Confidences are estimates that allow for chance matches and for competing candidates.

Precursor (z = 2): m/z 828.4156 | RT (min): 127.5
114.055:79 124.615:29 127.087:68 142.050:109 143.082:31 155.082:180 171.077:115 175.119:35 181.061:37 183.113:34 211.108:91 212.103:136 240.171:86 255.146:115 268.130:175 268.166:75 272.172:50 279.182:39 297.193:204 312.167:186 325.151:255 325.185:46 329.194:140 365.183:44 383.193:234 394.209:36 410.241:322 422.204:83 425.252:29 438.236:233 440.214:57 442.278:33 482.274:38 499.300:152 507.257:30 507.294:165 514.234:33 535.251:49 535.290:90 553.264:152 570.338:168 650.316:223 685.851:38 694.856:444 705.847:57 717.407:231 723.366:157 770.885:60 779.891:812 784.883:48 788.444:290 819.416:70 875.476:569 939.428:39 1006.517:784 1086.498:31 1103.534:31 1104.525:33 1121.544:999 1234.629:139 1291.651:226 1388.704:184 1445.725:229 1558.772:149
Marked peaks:
* 175.119 = y1
* 272.172 = y2
* 329.194 = y3
* 442.278 = y4
* 499.300 = y5
* 570.338 = y6
* 717.407 = y7
* 788.444 = y8
* 875.476 = y9
* 1006.517 = y10
* 1121.544 = y11
* 1234.629 = y12
* 1291.651 = y13
* 1388.704 = y14
* 694.856 = y14++
* 1445.725 = y15
* 723.366 = y15++
* 1558.772 = y16
* 779.891 = y16++
* 211.108 = b2
* 268.130 = b3
* 365.183 = b4
* 422.204 = b5
* 535.290 = b6
* 650.316 = b7
* 939.428 = b10
* 1086.498 = b11
* 255.146 = y2-NH3
* 312.167 = y3-NH3
* 425.252 = y4-NH3
* 482.274 = y5-NH3
* 1103.534 = y11-H2O
* 1104.525 = y11-NH3
* 685.851 = y14-H2O++
* 770.885 = y16-H2O++
* 183.113 = a2
* 394.209 = a5
* 507.294 = a6
* 819.416 = parent-H2O++
* 127.087 = GP-CO internal
* 143.082 = P[Oxidation]G-CO internal
* 155.082 = GP internal
* 171.077 = P[Oxidation]G internal
* 212.103 = GPG internal
* 268.166 = PGI internal
* 325.151 = P[Oxidation]GPG internal
* 383.193 = PGID internal
* 438.236 = P[Oxidation]GPGI internal
* 514.234 = PGIDM internal
* 553.264 = P[Oxidation]GPGID internal
Candidate sequences:
- PP[Oxidation]GPGIDMSAFAGLGPR, 99%
PTMs: oxidation on P2; Calculated monoisotopic mass: 1654.8137 Da; Precursor mass error: +1.8 ppm; Share of listed intensity explained: 88%; Backbone bonds with an ion: 16 of 16; Protein's organism: Homo sapiens; Observed mass: 1654.817 Da

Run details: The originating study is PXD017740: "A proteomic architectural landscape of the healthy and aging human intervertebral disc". Source organism: Homo sapiens. Sample conditions: material: intervertebral disc; extract: 4M guanidine hydrochloride extract, tryptic peptides; fraction: high pH reversed-phase fraction 2. Digestion protease: trypsin. Acquired on Orbitrap Fusion Lumos with HCD.